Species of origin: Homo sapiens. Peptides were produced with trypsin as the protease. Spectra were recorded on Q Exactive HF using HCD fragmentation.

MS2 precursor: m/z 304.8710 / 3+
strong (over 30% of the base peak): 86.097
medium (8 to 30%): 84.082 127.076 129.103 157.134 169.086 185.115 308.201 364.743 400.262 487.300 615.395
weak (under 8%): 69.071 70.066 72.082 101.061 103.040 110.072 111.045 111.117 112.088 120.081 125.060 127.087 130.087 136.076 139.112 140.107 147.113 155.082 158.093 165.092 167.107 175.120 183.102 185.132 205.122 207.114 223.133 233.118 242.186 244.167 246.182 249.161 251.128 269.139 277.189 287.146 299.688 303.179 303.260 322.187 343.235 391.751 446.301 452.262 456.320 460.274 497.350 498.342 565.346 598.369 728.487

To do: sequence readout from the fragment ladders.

The precursor's neutral mass is 911.591 Da, given m/z 304.8710 and charge 3+.

y ladder, starting at 19.018 for water plus a proton, read from the C-terminus:
y1 175.120: +156.102 = R
y2 303.179: +128.059 = Q
y ion 487.300: +184.121 = possibly A + L/I (order not shown)
y ion 615.395: +128.095 = K
y ion 728.487: +113.092 = L/I
End of the y ladder to MH+: 184.11 = possibly A + L/I (order not shown)

Putting the steps together: [184.11]LK[184.121]QR. This is not a full sequence. Leu and Ile weigh the same, so both are written L.

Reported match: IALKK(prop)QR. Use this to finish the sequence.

IA accounts for the 184.11 gap (calc. 184.121).
K(prop) accounts for the 184.121 gap (calc. 184.121).
Its calculated mass is 911.592 Da, and the precursor gives 911.591.

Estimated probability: 0.90
Peak annotations:
K-NH3 immonium 84.082
L/I immonium 86.097
R-NH3 immonium 112.088
a2 157.134
y1-NH3 158.093
y1 175.120
LK internal 242.186
y4-NH3²⁺ 299.688
y2 303.179
y4²⁺ 308.201
y5²⁺ 364.743
y6-NH3²⁺ 391.751
y6²⁺ 400.262
y3 487.300
y4-NH3 598.369
y4 615.395
y5 728.487